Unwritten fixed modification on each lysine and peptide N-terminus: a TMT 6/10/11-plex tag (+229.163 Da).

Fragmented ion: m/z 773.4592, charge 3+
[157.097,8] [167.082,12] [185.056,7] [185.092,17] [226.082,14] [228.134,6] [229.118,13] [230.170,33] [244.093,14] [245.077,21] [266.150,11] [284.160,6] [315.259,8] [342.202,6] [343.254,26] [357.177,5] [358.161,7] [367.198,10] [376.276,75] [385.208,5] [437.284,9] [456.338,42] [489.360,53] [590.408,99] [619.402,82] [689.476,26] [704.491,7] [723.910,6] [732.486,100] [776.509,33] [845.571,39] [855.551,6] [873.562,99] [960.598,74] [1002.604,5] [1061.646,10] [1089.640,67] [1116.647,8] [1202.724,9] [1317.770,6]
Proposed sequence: LLYLLDEINEPSVTLK (confidence 0.99)
Modified residues: only the fixed ones; Molecular formula: C102[13C]8H182N20[15N]2O31; Monoisotopic mass: 2317.3550 Da; Precursor mass error: +0.3 ppm; Matched intensity: 97%; Bond coverage: 15 of 15; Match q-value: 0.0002; Residues whose order the peaks leave open: none
Assignments: b4+ at 732.49, y3+ at 590.41, y6+ at 873.56, b3+ at 619.40, y1+ at 376.28, b6+ at 960.60, b7+ at 1089.64, y2+ at 489.36, b2+ at 456.34, b5+ at 845.57, cleaved tag at 230.17, y5+ at 776.51, y4+ at 689.48, b1+ at 343.25, int DE at 245.08, int PS at 185.09, int NE-H2O at 226.08, int NE at 244.09, int LD at 229.12, int PS-H2O at 167.08, int PSV-H2O at 266.15, a7+ at 1061.65, b8+ at 1202.72, y6++ at 437.28, a1+ at 315.26, y8+ at 1116.65, int PS-CO at 157.10, int LDE at 358.16, a4+ at 704.49, int LLD at 342.20, int IN at 228.13, int PSV at 284.16, y6-H2O+ at 855.55, int PSVT at 385.21, y7+ at 1002.60, int EIN at 357.18

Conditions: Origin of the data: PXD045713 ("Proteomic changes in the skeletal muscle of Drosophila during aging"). The sample was obtained from Drosophila melanogaster. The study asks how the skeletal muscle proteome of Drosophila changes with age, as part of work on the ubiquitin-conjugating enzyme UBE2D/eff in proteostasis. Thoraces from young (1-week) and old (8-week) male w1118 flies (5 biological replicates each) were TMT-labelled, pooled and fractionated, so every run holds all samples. Experimental condition: run type: fraction series; strain: w1118; material: thorax (skeletal muscle), male; mixed conditions: age 1 week and 8 weeks; fraction: 11. Enzyme: trypsin. Mass spectrometer: Orbitrap Fusion. Fragmentation method: HCD.